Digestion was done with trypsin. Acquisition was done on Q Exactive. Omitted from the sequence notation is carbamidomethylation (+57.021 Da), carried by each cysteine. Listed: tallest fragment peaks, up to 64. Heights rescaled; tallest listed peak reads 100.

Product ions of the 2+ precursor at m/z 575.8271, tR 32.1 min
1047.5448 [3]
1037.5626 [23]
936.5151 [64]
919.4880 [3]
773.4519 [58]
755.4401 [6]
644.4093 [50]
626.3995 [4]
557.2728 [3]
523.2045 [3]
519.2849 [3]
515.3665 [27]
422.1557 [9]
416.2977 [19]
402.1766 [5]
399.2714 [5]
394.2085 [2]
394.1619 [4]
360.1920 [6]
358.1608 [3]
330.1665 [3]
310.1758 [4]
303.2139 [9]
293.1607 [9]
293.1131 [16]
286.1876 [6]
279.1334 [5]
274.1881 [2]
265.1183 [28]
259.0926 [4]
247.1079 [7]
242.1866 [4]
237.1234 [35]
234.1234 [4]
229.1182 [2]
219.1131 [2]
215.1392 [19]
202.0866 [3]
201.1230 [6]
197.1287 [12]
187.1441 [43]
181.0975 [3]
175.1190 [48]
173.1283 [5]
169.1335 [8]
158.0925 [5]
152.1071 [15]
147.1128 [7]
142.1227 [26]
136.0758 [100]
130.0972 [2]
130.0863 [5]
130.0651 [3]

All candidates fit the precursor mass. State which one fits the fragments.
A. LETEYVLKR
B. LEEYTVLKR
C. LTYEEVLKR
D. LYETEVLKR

Answer: C, LTYEEVLKR.

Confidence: 99%
Fragment annotation: 175.1190 = y1 +R, 303.2139 = y2 +K, 416.2977 = y3 +L, 515.3665 = y4 +V, 644.4093 = y5 +E, 773.4519 = y6 +E, 936.5151 = y7 +Y, 1037.5626 = y8 +T, 519.2849 = y8++, 215.1392 = b2 +LT, 158.0925 = y1-NH3, 286.1876 = y2-NH3, 399.2714 = y3-NH3, 626.3995 = y5-H2O, 755.4401 = y6-H2O, 919.4880 = y7-NH3, 197.1287 = b2-H2O, 360.1920 = b3-H2O, 187.1441 = a2, 201.1230 = internal-EV-CO, 229.1182 = internal-EV, 237.1234 = internal-TY-CO, 242.1866 = internal-LK, 247.1079 = internal-TY-H2O, 259.0926 = internal-EE, 265.1183 = internal-TY, 293.1131 = internal-YE, 358.1608 = internal-EEV, 394.1619 = internal-TYE, 422.1557 = internal-YEE, 523.2045 = internal-TYEE, 136.0758 = imm(Y)